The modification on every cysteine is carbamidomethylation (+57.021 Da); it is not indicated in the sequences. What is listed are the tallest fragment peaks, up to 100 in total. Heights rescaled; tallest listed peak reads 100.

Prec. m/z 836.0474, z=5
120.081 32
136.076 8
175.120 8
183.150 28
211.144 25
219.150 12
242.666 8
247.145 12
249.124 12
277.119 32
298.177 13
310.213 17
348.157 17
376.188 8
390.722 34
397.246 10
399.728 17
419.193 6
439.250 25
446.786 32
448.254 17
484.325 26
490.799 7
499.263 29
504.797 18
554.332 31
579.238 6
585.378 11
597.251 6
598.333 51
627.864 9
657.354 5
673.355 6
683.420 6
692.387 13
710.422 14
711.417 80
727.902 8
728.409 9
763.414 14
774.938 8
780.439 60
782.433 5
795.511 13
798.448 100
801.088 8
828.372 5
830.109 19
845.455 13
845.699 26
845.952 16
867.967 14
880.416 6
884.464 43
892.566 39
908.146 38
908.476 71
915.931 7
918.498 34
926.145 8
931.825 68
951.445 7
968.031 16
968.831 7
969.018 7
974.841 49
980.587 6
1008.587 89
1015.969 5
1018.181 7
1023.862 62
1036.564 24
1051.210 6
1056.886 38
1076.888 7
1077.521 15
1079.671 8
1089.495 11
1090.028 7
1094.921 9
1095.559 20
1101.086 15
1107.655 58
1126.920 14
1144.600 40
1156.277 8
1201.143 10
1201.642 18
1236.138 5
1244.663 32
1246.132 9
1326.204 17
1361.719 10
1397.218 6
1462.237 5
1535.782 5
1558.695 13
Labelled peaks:
immonium F 120.081
immonium Y 136.076
y1 175.120
internal-PI-CO 183.150
internal-PI 211.144
internal-VF-CO 219.150
y4++ 242.666
internal-VF 247.145
internal-FE-CO 249.124
internal-FE 277.119
internal-ISP 298.177
internal-PIV 310.213
internal-FEA 348.157
internal-VFE 376.188
b7-H2O++ 390.722
internal-VISP 397.246
b7++ 399.728
internal-FEAA 419.193
b8-H2O++ 439.250
y8++ 446.786
b8++ 448.254
y4 484.325
b4 499.263
b9++ 504.797
b10++ 554.332
y5 585.378
b5 598.333
b11++ 627.864
a6 683.420
b12++ 692.387
y12++ 710.422
b6 711.417
b13++ 727.902
b13++ isotope 728.409
y13++ 774.938
b7-H2O 780.439
y7 795.511
b7 798.448
y22+++ 830.109
y15++ 867.967
y23+++ 884.464
y8 892.566
y24+++ 908.146
y24+++ isotope 908.476
y16++ 918.498
y25+++ 931.825
y17++ 968.031
y26+++ 974.841
a9 980.587
b9 1008.587
y27+++ 1023.862
y18++ 1036.564
y28+++ 1056.886
b29+++ 1095.559
y19++ 1101.086
b10 1107.655
y30+++ 1126.920
y20++ 1144.600
y21++ 1201.143
y21++ isotope 1201.642
y22-NH3++ 1236.138
y22++ 1244.663
y23++ 1326.204
y24++ 1361.719
y25++ 1397.218
Candidates, best first:
1. RVQDVISPIVFEAAYSLSEHVTGEEERELPPLTPVLR (99%)
Monoisotopic mass: 4175.1903 Da
Cleavages seen: 26 of 36
Protein: Integrin alpha-9 (ITGA9, Q13797)
Taxon: Homo sapiens
Observed mass: 4175.201 Da

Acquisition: The sample material stems from Homo sapiens. Enzyme: trypsin. For these spectra the fragmentation method was HCD.